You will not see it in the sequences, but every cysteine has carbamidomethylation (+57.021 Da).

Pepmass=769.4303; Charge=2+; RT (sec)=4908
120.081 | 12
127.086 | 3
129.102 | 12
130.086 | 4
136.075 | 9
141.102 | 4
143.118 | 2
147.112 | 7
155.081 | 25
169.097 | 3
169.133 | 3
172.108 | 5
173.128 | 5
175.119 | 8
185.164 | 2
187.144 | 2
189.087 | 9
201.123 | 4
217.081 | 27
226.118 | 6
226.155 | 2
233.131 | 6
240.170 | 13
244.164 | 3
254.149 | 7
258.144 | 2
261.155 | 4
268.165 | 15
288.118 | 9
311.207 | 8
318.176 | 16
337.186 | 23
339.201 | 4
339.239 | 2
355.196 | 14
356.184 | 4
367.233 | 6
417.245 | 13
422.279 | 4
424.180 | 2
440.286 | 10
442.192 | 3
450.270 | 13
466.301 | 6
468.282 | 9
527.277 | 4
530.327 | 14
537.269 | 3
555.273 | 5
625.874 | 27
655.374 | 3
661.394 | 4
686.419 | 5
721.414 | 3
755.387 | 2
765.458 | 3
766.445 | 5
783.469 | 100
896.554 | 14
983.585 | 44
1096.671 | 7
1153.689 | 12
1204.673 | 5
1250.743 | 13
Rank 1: SQ(+0.98)APGISLPGVLVGNK - firm
Modified residues: deamidation on Q2
Calculated monoisotopic mass: 1536.8512 Da
Mass error: -3.3 ppm
Residues the ladder does not order: S1-Q2, G10-V11
Annotated peaks: 127.086 PG-CO internal, 129.102 y1-H2O, 130.086 y1-NH3, 141.102 AP-CO internal, 147.112 y1, 155.081 PG internal, 169.097 AP internal, 173.128 IS-CO internal, 189.087 a2, 201.123 IS internal, 217.081 b2, 226.118 APG internal, 254.149 PGV internal, 258.144 GIS internal, 261.155 y2, 268.165 PGI internal, 288.118 b3, 318.176 y3, 339.201 APGI internal, 355.196 PGIS internal, 367.233 LPGV internal, 417.245 y4, 424.180 b5-H2O, 442.192 b5, 466.301 PGVLV internal, 468.282 PGISL internal, 527.277 a6, 530.327 y5, 537.269 b6-H2O, 555.273 b6, 625.874 y13++, 661.394 y14++, 686.419 y7, 755.387 b8, 766.445 y8-NH3, 783.469 y8, 896.554 y9, 983.585 y10, 1096.671 y11, 1153.689 y12, 1250.743 y13

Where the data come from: Sample: Homo sapiens. Experimental condition: run type: fraction series; strain: HEK293; material: cells; dose: 1 mg peptide; fraction: 06. Protease used: trypsin. Fragmentation technique: HCD.